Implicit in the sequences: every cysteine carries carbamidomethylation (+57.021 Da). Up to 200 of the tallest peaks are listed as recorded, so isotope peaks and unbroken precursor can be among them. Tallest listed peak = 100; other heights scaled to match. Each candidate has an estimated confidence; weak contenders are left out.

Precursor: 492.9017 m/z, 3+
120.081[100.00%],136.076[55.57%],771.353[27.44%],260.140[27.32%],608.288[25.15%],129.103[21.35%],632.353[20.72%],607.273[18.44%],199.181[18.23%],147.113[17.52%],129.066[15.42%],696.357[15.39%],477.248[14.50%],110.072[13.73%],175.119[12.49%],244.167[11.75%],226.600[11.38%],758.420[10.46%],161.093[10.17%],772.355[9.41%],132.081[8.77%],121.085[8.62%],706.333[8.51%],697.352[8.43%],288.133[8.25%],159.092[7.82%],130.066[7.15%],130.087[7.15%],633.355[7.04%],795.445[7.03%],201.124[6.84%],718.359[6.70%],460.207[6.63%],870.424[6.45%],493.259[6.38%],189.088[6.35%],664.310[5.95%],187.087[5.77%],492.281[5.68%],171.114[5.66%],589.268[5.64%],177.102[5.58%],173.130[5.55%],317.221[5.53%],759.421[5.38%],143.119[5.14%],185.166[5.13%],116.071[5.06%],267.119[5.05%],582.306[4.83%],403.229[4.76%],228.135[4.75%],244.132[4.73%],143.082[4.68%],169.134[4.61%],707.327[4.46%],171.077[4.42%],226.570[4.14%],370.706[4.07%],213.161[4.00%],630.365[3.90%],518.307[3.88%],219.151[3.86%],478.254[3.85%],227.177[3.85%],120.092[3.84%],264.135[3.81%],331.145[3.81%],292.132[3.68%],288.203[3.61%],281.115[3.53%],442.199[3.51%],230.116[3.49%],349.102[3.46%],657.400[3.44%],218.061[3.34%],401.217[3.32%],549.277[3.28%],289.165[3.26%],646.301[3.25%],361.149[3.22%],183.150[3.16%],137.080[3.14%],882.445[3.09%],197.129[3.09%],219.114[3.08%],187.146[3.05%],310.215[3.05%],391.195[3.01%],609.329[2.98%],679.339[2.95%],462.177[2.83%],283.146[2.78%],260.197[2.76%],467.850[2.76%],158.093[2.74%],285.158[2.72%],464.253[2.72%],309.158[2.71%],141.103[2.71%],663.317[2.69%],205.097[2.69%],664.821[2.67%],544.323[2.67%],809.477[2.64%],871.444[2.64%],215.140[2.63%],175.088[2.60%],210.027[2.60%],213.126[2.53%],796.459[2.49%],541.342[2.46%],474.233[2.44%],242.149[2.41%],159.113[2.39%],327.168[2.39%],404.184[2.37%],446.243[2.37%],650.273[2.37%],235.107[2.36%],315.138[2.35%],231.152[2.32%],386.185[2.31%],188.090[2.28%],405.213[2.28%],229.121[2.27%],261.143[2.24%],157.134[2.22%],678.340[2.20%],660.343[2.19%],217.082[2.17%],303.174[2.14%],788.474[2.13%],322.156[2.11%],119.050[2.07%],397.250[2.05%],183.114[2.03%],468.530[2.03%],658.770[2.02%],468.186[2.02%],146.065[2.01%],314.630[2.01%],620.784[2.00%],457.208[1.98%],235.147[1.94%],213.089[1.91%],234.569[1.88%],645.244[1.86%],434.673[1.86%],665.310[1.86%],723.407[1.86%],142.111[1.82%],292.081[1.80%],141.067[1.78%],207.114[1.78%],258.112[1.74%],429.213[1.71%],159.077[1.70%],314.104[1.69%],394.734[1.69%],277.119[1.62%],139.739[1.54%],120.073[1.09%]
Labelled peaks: 147.113 = y1 +K; 260.197 = y2 +L; 317.221 = y3 +G; 159.113 = y3^2+; 477.248 = y4 +C; 608.288 = y5 +M; 771.353 = y6 +Y; 386.185 = y6^2+; 870.424 = y7 +V; 244.132 = b2 +KD; 460.207 = b4 +N[Deamidated]T; 607.273 = b5 +F; 706.333 = b6 +V; 129.103 = y1-H2O; 130.087 = y1-NH3; 171.077 = b3-H2O^2+; 442.199 = b4-H2O; 589.268 = b5-H2O; 331.145 = int. CGL; 349.102 = int. MCG; 120.081 = imm. F; 136.076 = imm. Y; 121.085 = imm. F M+1; 137.080 = imm. Y M+1; 478.254 = y4 M+1; 772.355 = y6 M+1
Hits:
#1 KDN[Deamidated]TFVYMCGLK 98%
Calculated mass: 1475.6789 Da
Bonds covered: 9 of 11
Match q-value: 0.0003

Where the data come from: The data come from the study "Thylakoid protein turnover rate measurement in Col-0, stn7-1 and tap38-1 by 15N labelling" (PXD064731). Material from Arabidopsis thaliana was analysed. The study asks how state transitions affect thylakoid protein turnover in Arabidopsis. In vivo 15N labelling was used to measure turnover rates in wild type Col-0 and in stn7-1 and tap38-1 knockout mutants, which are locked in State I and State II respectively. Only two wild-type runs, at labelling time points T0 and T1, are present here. Sample conditions: strain: Col-0; genotype: wild type; treatment: 15N metabolic labelling. Proteins were subjected to digestion with trypsin. Instrument used: Orbitrap Exploris 240. Fragmentation used: HCD.